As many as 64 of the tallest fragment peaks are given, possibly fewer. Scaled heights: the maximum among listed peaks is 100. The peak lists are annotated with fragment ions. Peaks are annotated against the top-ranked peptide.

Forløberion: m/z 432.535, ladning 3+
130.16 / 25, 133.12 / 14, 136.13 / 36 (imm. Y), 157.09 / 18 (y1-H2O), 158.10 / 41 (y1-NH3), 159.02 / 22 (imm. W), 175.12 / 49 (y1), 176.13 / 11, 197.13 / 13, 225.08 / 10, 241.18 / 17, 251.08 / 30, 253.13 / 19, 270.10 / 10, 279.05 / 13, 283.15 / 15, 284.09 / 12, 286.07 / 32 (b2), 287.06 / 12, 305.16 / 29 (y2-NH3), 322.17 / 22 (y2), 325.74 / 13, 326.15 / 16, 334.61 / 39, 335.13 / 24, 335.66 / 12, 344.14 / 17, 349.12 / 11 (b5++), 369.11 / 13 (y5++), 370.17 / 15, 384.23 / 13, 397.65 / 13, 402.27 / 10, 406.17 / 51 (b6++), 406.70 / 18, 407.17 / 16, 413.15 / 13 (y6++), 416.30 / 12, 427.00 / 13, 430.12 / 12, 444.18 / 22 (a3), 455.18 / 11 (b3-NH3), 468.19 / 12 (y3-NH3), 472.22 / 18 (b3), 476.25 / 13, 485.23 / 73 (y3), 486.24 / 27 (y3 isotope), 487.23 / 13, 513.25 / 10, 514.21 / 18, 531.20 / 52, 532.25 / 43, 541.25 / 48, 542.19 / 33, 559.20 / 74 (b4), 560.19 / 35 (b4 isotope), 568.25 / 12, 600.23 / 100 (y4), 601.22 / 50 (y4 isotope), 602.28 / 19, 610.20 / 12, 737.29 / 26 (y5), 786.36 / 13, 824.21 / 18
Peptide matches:
- REWSHDYFR	confident
PTMs: none; Calculated monoisotopic mass: 1294.5843 Da; Backbone bonds with an ion: 7 of 8; From protein: Glucose-6-phosphate 1-dehydrogenase (zwf, Q118F3); Location: 63-71; Species: Trichodesmium erythraeum; Measured neutral mass: 1294.583 Da

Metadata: Sample source (organism): Trichodesmium erythraeum IMS101. Enzyme used for proteolysis: trypsin. The instrument used was Orbitrap Fusion. The fragment scans are low resolution (about ±0.5 m/z).